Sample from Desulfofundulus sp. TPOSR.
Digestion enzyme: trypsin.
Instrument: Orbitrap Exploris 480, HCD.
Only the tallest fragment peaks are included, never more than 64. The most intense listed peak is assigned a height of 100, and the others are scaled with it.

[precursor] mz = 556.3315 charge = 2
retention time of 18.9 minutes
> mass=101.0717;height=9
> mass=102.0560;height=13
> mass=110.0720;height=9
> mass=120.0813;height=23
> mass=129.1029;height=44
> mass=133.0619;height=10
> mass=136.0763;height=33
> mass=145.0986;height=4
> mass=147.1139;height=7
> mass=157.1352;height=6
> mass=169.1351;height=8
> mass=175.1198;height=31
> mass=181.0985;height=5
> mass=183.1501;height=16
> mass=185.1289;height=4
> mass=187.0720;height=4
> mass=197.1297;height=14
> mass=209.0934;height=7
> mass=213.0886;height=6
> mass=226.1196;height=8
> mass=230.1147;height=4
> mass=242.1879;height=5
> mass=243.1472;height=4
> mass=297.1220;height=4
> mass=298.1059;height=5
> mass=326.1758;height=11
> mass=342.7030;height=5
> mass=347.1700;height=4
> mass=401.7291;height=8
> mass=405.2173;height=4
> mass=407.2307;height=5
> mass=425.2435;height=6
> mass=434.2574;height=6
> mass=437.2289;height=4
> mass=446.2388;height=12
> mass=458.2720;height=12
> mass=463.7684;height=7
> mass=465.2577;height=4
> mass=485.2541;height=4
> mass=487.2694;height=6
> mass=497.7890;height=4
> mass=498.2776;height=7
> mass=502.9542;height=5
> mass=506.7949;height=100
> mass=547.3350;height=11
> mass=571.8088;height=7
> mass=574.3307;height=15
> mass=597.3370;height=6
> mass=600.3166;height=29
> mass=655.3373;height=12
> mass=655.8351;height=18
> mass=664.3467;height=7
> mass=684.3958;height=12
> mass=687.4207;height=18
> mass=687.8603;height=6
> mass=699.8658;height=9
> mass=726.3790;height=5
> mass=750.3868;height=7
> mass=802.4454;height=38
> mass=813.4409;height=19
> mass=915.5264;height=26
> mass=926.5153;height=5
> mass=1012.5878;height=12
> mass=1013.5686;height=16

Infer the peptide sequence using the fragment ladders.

Precursor record: m/z 556.3315 | charge 2+ | neutral mass 1110.648 Da.

y-ion series, C-terminus onward, starting at 19.018 (water plus a proton):
y1 175.1198: +156.1020 = R
y3 347.1700: +172.0502 = possibly D + G
y4 446.2388: +99.0688 = V
y5 574.3307: +128.0919 = K
y6 687.4207: +113.0900 = L/I
y7 802.4454: +115.0247 = D
y8 915.5264: +113.0810 = L/I
y9 1012.5878: +97.0614 = P
Subtracting the last y ion from MH+: 99.07 = V

b series, N-terminal end first, starting from the mass of a proton (1.007):
b2 197.1297: +196.1224 = possibly P + V
b4 425.2435: +228.1138 = possibly D + L/I, or E + V

From these steps alone: VPLDLKV{172.0502}R. L stands for leucine or isoleucine, which have the same mass.

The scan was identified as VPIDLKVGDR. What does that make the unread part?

GD weighs 172.048, for the gap of 172.0502.
Whole peptide: calculated 1110.640 Da, measured 1110.648.

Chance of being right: 0.99
Fragment assignments: [(175.1198, "y1 +R"), (347.1700, "y3 +GD"), (446.2388, "y4 +V"), (574.3307, "y5 +K"), (687.4207, "y6 +L"), (802.4454, "y7 +D"), (401.7291, "y7²⁺"), (915.5264, "y8 +I"), (458.2720, "y8²⁺"), (1012.5878, "y9 +P"), (506.7949, "y9²⁺"), (197.1297, "b2 +VP"), (425.2435, "b4 +ID"), (497.7890, "y9-H2O²⁺"), (498.2776, "y9-NH3²⁺"), (407.2307, "b4-H2O"), (169.1351, "a2"), (242.1879, "internal-LK"), (326.1758, "internal-PID")]